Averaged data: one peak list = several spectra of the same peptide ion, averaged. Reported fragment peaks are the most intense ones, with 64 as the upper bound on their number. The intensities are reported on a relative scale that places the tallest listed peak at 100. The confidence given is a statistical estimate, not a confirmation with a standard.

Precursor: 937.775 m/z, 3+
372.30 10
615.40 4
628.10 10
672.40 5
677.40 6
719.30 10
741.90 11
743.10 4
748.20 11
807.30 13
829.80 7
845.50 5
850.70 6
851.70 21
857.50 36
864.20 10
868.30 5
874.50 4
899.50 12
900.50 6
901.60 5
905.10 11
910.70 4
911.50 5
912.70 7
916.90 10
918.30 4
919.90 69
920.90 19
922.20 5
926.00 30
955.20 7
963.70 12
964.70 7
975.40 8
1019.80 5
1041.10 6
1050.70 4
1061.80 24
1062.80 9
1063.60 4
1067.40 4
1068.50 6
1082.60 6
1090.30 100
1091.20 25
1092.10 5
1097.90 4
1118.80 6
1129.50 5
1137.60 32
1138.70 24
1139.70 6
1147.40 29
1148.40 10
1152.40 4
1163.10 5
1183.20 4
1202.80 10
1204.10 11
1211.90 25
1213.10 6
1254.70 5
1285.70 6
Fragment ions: {"372.30": "b3-H2O", "628.10": "y9++", "677.40": "y10++", "741.90": "y11++", "807.30": "y12++", "857.50": "y21+++", "864.20": "y13++", "868.30": "b8-H2O", "899.50": "y14++", "912.70": "b16++", "963.70": "y15++", "1061.80": "y17++", "1067.40": "b10-H2O", "1068.50": "b10-NH3", "1090.30": "y18++", "1147.40": "y19++", "1202.80": "y20-H2O++", "1211.90": "y20++", "1254.70": "y9"}
Interpretation: ELM(+15.99)ENGPVQALMEVHEDFFLYQR
Match probability: 99%
Runners-up: none close
Modifications: oxidation on M3
Molecular formula: C125H187N31O39S2
Calculated monoisotopic mass: 2810.3044 Da
Bonds covered: 13 of 22
Source protein: Tubulointerstitial nephritis antigen-like (Tinagl1, Q9EQT5)
Residues: 356-378
Protein's organism: Rattus norvegicus
Residues whose order the peaks leave open: E1-L2, P7-V8, H15-E16, D17-R23

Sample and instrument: Species: Rattus norvegicus. Fragment ions were generated by CID. The fragment scans are low resolution (about ±0.5 m/z).